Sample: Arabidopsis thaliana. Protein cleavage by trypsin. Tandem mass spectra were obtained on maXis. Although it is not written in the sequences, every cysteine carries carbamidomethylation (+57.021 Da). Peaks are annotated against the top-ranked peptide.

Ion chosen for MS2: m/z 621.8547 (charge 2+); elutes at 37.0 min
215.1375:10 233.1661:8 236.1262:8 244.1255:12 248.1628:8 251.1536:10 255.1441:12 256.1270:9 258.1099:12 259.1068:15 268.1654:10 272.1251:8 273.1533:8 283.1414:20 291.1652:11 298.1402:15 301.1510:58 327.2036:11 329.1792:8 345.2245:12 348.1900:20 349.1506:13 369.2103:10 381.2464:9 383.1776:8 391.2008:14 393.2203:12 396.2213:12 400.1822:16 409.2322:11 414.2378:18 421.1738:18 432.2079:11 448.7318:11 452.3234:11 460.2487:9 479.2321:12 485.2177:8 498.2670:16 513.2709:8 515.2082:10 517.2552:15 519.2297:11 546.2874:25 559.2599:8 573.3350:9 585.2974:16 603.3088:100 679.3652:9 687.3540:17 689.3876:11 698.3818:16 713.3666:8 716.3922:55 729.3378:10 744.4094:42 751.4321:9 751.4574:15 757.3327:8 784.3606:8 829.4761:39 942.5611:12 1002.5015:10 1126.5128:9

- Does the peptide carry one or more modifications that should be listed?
  No, none to report.

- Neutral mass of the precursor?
  In daltons, 1241.695, from (m/z − 1.00728) × 2.

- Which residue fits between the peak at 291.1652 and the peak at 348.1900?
  The gap comes to 57.0248. The residue that fits is glycine (G), residue mass 57.0215.

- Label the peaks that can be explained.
  291.1652 -> y3; 348.1900 -> y4; 546.2874 -> y6; 603.3088 -> y7; 716.3922 -> y8; 829.4761 -> y9; 942.5611 -> y10; 301.1510 -> b3; 414.2378 -> b4; 432.2079 -> y5-NH3; 585.2974 -> y7-H2O; 698.3818 -> y8-H2O; 283.1414 -> b3-H2O; 396.2213 -> b4-H2O; 273.1533 -> a3; 256.1270 -> GPT internal; 268.1654 -> LGP internal; 327.2036 -> NVL internal; 369.2103 -> LGPT internal; 381.2464 -> LLGP internal; 400.1822 -> PTGSG internal

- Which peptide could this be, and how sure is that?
  1. SNVLLLGPTGSGK, probability 0.99